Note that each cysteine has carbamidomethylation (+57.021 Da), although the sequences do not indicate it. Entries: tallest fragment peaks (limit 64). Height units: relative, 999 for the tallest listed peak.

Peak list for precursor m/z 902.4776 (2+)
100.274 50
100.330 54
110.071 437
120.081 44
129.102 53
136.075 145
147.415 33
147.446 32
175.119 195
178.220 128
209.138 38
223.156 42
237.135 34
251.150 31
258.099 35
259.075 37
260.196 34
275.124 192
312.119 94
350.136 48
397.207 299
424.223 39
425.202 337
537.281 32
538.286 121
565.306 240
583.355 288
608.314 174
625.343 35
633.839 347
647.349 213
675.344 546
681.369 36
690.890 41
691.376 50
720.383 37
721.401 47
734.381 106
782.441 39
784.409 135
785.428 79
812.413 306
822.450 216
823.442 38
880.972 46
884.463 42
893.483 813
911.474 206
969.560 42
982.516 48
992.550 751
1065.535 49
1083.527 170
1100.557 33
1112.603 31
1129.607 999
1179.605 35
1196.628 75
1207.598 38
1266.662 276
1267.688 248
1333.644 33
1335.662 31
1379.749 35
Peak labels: {"y1 +R": 175.119, "y4 +NTF": 537.281, "y5 +A": 608.314, "y6 +I": 721.401, "y7 +T": 822.450, "y8 +A": 893.483, "y9 +V": 992.550, "y10 +H": 1129.607, "y10^2": 565.306, "y11 +H": 1266.662, "y11^2": 633.839, "y12 +L": 1379.749, "y14^2 +AL": 782.441, "b3 +[Gln->pyro-Glu]-QEA": 312.119, "b4 +L": 425.202, "b5 +L": 538.286, "b6 +H": 675.344, "b7 +H": 812.413, "b8 +V": 911.474, "b9 +A": 982.516, "b11 +TI": 1196.628, "b12 +A": 1267.688, "b13^2 +N": 691.376, "y10-NH3": 1112.603, "y12-H2O^2": 681.369, "b10-H2O": 1065.535, "b11-NH3": 1179.605, "b12-H2O^2": 625.343, "a4": 397.207, "a6": 647.349, "a7": 784.409, "int HV-CO": 209.138, "int LH-CO": 223.156, "int HV": 237.135, "int LH": 251.150, "int HH": 275.124, "imm H": 110.071, "imm F": 120.081, "y7 iso1": 823.442}
Match: [Gln->pyro-Glu]-QEALLHHVATIANTFR
Reliability: confident, 99%
Competing matches: none
Mods: cyclisation to pyroglutamate on the N-terminus | Formula: C81H126N24O23 | Calculated mass: 1802.9428 Da | Precursor mass error: -1.2 ppm | Matched intensity: 83% | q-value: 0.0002 | Observed mass: 1802.941 Da

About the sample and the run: MS instrument: Orbitrap Fusion ETD | fragmentation: HCD. The sample consists of synthetic peptides.